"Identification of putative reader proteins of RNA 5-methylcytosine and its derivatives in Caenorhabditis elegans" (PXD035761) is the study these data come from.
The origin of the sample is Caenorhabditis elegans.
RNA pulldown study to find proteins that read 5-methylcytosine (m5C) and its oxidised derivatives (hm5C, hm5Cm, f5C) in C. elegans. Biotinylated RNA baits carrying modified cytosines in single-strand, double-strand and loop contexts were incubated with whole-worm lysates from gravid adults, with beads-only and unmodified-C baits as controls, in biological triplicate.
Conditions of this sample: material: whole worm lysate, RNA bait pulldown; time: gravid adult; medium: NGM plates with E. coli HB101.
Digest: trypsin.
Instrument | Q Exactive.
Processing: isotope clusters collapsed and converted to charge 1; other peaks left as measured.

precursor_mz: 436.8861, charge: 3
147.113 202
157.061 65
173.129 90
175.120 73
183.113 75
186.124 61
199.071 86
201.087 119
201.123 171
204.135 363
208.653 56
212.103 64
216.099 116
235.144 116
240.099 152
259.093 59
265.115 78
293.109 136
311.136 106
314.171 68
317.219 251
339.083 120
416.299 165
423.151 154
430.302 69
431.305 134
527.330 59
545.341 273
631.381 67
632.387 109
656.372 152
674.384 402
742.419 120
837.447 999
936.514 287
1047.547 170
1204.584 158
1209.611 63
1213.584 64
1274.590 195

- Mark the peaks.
  147.113 y1; 416.299 y3; 208.653 y3^2; 545.341 y4; 674.384 y5; 837.447 y6; 936.514 y7; 527.330 y4-H2O; 656.372 y5-H2O; 1047.547 y8-H2O; 216.099 a2; 259.093 EE internal

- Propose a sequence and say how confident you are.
  NEEVYEEIRK, probability 99%

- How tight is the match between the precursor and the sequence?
  Calculated m/z 436.8859 implies an error of +0.6 ppm.

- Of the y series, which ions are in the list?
  y1, y3, y4, y5, y6 and y7.

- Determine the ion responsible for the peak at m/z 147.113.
  m/z: 147.113 | Ion: y1 | Description: the last residue (K), charge 1+

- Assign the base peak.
  m/z 837.447 is identified as y6, representing the last 6 residues (YEEIRK), charge 1+.